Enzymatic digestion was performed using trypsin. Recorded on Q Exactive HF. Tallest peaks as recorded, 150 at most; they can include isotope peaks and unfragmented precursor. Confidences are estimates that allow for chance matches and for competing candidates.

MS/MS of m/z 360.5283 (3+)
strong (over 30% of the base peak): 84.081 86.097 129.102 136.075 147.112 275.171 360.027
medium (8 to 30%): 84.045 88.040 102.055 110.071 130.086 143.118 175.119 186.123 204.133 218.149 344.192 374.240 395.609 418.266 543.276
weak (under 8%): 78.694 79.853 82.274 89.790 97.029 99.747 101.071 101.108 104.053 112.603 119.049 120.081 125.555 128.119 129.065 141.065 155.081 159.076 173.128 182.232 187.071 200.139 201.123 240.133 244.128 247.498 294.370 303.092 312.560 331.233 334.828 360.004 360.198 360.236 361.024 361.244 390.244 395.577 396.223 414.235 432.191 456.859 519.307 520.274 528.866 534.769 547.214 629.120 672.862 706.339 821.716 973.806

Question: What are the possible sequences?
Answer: GEKVEYVAGK
Certainty: secure, 99%

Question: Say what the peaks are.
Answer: 84.081: imm K-NH3 | 129.102: y1-H2O | 275.171: y3 | 136.075: imm Y | 147.112: y1 | 204.133: y2 | 130.086: y1-NH3 | 543.276: b5 | 374.240: y4 | 102.055: imm E | 84.045: imm E-H2O | 186.123: y2-H2O | 414.235: b4 | 396.223: b4-H2O | 159.076: a2 | 706.339: b6 | 187.071: b2 | 520.274: y5-NH3 | 101.108: imm K
Probably co-isolated: KDGMDDSIAK, 3+, precursor 360.51. Ions: 218.149: y2 | 244.128: b2 | 331.233: y3 | 418.266: y4 | 432.191: b4 | 547.214: b5